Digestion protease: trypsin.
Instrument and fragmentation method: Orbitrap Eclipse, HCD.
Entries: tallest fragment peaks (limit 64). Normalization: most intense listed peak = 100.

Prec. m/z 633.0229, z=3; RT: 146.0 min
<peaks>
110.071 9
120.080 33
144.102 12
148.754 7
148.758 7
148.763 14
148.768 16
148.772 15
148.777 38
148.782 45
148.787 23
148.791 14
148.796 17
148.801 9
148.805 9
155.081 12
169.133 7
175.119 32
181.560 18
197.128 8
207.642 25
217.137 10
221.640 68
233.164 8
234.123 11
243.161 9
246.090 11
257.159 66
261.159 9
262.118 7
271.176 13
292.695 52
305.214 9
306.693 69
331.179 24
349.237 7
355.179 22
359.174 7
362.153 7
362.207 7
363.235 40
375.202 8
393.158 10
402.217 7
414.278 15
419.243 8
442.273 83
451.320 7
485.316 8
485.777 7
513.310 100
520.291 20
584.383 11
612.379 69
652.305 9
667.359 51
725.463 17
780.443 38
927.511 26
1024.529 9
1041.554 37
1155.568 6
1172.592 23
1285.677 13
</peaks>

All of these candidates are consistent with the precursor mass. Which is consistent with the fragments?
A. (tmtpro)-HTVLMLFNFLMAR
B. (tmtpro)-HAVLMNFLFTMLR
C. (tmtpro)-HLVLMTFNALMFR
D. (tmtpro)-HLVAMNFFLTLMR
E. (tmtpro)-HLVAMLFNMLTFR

The answer is B.

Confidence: 99%
Identified fragments: b2 (513.31), b1 (442.27), b3++ (306.69), b3 (612.38), b1++ (221.64), b2++ (257.16), y5 (667.36), b4++ (363.24), y6 (780.44), y8 (1041.55), Imm-F (120.08), y1 (175.12), y7 (927.51), y9 (1172.59), y4 (520.29), b4 (725.46), a1 (414.28), y10 (1285.68), y2-NH3 (271.18), int(NF-CO) (234.12), a3 (584.38), int(MN) (246.09), int(MNF) (393.16), Imm-H (110.07), tag ion (305.21), y8-NH3 (1024.53), int(FL) (261.16), a2 (485.32), int(FL-CO) (233.16), y3 (419.24), int(NFL) (375.20), y3-NH3 (402.22), int(LFT) (362.21), int(NF) (262.12), int(LMN) (359.17), b6++ (485.78), y9-NH3 (1155.57)